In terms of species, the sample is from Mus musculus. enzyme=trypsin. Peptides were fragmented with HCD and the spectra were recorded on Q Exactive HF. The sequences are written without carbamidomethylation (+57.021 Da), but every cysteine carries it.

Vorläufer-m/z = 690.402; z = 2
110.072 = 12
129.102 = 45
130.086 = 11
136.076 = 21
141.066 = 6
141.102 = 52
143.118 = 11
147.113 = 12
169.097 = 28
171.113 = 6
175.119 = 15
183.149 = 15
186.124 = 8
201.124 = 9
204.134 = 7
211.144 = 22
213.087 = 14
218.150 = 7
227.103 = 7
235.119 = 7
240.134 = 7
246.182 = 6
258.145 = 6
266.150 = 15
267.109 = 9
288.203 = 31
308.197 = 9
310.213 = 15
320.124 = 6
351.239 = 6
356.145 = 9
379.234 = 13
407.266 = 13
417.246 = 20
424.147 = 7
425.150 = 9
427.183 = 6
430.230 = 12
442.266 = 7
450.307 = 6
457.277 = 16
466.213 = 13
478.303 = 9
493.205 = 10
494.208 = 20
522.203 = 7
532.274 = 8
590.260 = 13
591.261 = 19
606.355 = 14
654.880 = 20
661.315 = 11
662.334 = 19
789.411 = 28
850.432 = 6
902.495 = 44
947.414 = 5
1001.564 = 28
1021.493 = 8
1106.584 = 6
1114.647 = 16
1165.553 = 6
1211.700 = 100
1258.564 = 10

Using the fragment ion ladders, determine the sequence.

The precursor m/z of 690.402 at charge 2+ translates to a neutral mass of 1378.789 Da.

y ions, from the C-terminus, starting at water plus a proton (19.018):
y1 175.119: +156.101 = R
y2 288.203: +113.084 = L/I
y3 417.246: +129.043 = E
y4 532.274: +115.028 = D
y5 661.315: +129.041 = E
y6 789.411: +128.096 = K
y7 902.495: +113.084 = L/I
y8 1001.564: +99.069 = V
y9 1114.647: +113.083 = L/I
y10 1211.700: +97.053 = P
How far from the last y ion to MH+? 168.10 = a gap (could be A + P, in either order)

b fragments, read from the N-terminus, starting with one proton (1.007):
b2 169.097: +168.090 = a gap (could be A + P, in either order)
b3 266.150: +97.053 = P
b4 379.234: +113.084 = L/I
b5 478.303: +99.069 = V

Together the steps give <gap 168.090>PLVLKEDELR, with each open stretch written as its mass. L is written for L/I.

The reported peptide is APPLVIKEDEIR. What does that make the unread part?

AP accounts for the 168.090 gap (calc. 168.090).
The whole peptide comes to 1378.782 Da, against 1378.789 measured.

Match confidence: 99%
Fragment matches:
175.119,y1 +R
288.203,y2 +I
417.246,y3 +E
532.274,y4 +D
661.315,y5 +E
789.411,y6 +K
902.495,y7 +I
1001.564,y8 +V
1114.647,y9 +L
1211.700,y10 +P
606.355,y10++
654.880,y11++ +P
169.097,b2 +AP
266.150,b3 +P
379.234,b4 +L
478.303,b5 +V
351.239,b7-H2O++
141.102,a2
450.307,a5
183.149,internal PL-CO
211.144,internal PL
240.134,internal KE-H2O
258.145,internal KE
308.197,internal PPL
310.213,internal PLV
407.266,internal PPLV